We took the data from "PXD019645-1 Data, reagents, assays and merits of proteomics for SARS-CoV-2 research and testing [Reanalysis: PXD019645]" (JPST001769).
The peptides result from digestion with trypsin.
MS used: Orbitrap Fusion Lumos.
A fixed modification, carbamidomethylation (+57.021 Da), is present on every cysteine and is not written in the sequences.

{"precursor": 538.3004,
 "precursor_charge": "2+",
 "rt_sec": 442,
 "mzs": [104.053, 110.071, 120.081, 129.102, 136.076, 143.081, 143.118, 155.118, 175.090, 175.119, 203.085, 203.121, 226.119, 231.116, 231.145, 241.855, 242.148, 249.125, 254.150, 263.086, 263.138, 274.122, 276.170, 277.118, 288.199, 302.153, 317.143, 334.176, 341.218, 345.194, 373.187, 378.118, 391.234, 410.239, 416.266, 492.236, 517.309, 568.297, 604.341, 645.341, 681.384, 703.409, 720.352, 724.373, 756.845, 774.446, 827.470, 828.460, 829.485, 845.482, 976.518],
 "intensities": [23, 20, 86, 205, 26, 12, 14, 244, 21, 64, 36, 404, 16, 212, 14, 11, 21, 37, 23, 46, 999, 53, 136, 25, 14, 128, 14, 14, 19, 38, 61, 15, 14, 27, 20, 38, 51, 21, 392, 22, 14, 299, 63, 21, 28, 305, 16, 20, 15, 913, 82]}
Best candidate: VMAAVSTQLR
How sure: 99%
Close rivals: none
Modified residues: none; Theoretical neutral mass: 1074.5856 Da; Mass error: +0.6 ppm; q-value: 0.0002; Measured neutral mass: 1074.586 Da; Order not shown by the fragments: T7-Q8
Peak annotations:
175.12 y1
288.20 y2
517.31 y4
604.34 y5
703.41 y6
774.45 y7
845.48 y8
976.52 y9
231.12 b2
302.15 b3
373.19 b4
827.47 y8-H2O
828.46 y8-NH3
203.12 a2
345.19 a4
143.08 int. AA
175.09 int. MA-CO
203.09 int. MA
242.15 int. QL
274.12 int. MAA
317.14 int. STQ
104.05 M immonium